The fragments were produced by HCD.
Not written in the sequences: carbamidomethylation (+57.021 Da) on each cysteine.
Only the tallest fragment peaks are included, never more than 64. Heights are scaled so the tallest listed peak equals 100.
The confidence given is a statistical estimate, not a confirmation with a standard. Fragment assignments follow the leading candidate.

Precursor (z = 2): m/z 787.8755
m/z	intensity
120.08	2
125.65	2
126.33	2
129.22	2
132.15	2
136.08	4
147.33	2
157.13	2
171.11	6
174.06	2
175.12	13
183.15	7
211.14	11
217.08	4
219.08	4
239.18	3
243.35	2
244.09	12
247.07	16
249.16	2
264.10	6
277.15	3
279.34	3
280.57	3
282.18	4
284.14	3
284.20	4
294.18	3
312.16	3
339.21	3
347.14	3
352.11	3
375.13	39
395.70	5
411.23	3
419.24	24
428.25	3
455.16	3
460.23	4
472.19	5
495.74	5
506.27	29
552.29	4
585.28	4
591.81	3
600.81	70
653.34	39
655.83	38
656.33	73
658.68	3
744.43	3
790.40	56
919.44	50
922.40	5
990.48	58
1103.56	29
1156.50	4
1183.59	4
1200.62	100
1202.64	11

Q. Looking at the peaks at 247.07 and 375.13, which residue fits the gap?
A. Observed difference: 128.06. Matching residue: glutamine (Q). Residue mass: 128.06.

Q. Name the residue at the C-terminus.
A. R = arginine.

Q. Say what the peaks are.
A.
120.08	F immonium
175.12	y1
183.15	int. PL-28
211.14	int. PL
219.08	a2
244.09	int. DQ
247.07	b2
282.18	int. PLA
347.14	a3
375.13	b3
395.70	y6^2
411.23	int. PLAE
419.24	y3
455.16	b4-17
460.23	y7^2
472.19	b4
495.74	y8^2
506.27	y4
552.29	y9^2
585.28	b5
591.81	y10-18^2
600.81	y10^2
653.34	y5
655.83	y11-18^2
656.33	y11-17^2
790.40	y6
919.44	y7
922.40	b8
990.48	y8
1103.56	y9
1156.50	b10
1183.59	y10-17
1200.62	y10

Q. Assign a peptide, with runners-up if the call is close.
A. MDQPLAEHFSPFR (very strong)

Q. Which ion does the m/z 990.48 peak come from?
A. mz=990.48; ion=y8; description=the last 8 residues (AEHFSPFR), charge 1+

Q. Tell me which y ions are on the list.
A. y1, y3, y4, y5, y6, y7, y8, y9 and y10.

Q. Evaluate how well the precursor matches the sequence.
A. Since the calculated m/z is 787.8747, the error works out to +1.1 ppm.

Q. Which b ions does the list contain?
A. b2, b3, b4, b5, b8 and b10.